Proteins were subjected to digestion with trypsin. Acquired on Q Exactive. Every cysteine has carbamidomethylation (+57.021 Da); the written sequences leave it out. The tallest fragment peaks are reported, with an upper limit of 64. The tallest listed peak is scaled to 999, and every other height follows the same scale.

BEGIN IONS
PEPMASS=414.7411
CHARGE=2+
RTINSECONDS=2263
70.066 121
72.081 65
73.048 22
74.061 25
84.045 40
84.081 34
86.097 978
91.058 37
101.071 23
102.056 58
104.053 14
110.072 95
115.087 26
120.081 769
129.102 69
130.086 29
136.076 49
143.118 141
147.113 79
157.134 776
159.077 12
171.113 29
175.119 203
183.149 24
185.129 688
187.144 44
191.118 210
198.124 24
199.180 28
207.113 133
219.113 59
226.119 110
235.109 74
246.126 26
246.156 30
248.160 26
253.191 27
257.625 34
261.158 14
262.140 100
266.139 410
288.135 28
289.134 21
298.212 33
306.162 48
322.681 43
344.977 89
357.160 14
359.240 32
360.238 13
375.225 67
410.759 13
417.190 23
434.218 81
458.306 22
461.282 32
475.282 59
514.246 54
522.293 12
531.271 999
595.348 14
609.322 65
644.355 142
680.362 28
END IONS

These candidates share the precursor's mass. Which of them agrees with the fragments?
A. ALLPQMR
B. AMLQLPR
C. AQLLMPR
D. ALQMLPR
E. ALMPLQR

A, which is ALLPQMR. Matches among the b and y ions: 9 for A, 1 for B, 1 for C, 4 for D and 4 for E.

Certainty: 99%
What each peak is:
m/z 70.066: P immonium
m/z 84.045: Q-NH3 immonium
m/z 86.097: L/I immonium
m/z 101.071: Q immonium
m/z 104.053: M immonium
m/z 157.134: a(2)
m/z 175.119: y(1)
m/z 185.129: b(2)
m/z 198.124: internal PQ-CO
m/z 226.119: internal PQ
m/z 257.625: y(4)-NH3++
m/z 266.139: y(4)++
m/z 289.134: y(2)-NH3
m/z 298.212: b(3)
m/z 306.162: y(2)
m/z 322.681: y(5)++
m/z 357.160: internal PQM
m/z 417.190: y(3)-NH3
m/z 434.218: y(3)
m/z 514.246: y(4)-NH3
m/z 531.271: y(4)
m/z 644.355: y(5)